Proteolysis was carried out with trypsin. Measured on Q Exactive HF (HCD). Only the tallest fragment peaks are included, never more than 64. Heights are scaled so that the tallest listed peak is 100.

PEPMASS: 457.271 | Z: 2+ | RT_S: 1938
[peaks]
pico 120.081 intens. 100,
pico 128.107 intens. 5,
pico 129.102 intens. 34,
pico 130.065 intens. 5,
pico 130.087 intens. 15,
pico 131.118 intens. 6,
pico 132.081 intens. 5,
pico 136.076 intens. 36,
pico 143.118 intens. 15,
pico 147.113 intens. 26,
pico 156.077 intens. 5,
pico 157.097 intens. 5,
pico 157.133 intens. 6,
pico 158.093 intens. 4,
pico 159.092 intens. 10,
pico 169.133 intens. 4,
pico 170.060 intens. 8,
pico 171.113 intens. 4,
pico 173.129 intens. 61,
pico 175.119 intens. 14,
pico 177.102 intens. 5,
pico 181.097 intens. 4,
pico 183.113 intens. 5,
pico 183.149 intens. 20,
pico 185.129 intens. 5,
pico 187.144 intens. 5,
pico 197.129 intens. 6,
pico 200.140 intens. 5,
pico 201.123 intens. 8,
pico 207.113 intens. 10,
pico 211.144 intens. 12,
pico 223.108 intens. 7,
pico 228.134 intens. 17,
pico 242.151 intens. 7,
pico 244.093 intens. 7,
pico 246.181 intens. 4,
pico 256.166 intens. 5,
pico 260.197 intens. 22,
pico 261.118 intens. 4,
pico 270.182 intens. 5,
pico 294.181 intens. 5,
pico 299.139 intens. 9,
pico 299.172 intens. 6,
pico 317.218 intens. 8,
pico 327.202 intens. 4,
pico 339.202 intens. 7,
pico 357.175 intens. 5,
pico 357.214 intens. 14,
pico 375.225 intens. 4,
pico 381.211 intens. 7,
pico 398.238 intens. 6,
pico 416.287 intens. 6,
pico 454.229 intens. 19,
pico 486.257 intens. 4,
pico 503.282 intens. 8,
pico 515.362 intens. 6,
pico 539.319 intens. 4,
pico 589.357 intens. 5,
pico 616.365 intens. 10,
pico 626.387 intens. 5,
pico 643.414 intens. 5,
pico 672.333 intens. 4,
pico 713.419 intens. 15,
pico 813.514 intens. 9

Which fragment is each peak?
147.113 = y1 +K; 260.197 = y2 +L; 375.225 = y3 +D; 503.282 = y4 +Q; 616.365 = y5 +L; 713.419 = y6 +P; 357.214 = y6++; 201.123 = b2 +SI; 539.319 = b5 +PLQ; 129.102 = y1-H2O; 130.087 = y1-NH3; 486.257 = y4-NH3; 183.113 = b2-H2O; 173.129 = a2; 270.182 = a3; 339.202 = internal PLQ; 357.175 = internal LQD; 454.229 = internal PLQD

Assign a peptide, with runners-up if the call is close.
SIPLQDLK
How sure: firm
Alternative assignments: n/a

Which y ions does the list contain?
y1, y2, y3, y4, y5 and y6.

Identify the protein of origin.
Small ribosomal subunit protein mS29 (Dap3, Q9ER88), residues 62 to 69.

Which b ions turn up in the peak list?
b2 and b5.